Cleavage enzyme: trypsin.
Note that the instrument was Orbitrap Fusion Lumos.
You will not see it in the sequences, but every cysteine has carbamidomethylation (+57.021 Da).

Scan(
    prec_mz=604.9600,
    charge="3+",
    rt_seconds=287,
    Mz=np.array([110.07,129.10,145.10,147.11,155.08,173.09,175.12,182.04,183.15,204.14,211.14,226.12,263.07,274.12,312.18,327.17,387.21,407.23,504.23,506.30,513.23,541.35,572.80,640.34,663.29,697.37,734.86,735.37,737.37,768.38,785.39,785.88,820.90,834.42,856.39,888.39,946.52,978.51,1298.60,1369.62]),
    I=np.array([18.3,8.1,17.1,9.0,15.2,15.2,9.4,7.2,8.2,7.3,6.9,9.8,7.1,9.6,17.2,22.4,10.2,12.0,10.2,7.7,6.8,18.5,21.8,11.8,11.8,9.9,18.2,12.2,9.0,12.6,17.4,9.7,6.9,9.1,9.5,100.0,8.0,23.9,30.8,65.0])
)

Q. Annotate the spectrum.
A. {"175.12": "y1+ +R", "663.29": "y6+", "888.39": "y8+ +PQ", "513.23": "y9++ +H", "1298.60": "y12+ +SVS", "1369.62": "y13+ +A", "734.86": "y14++ +V", "785.39": "y15++ +T", "820.90": "y16++ +A", "173.09": "b2+ +AT", "504.23": "y9-H2O++", "155.08": "b2-H2O+", "226.12": "b3-H2O+", "327.17": "b4-H2O+", "145.10": "a2+", "110.07": "imm. H"}

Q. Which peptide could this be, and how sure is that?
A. ATATVASVSHPQGPSSCR (prob. 0.99)

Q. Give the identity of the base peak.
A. m/z 888.39 is y8+: the last 8 residues (PQGPSSCR), charge 1+.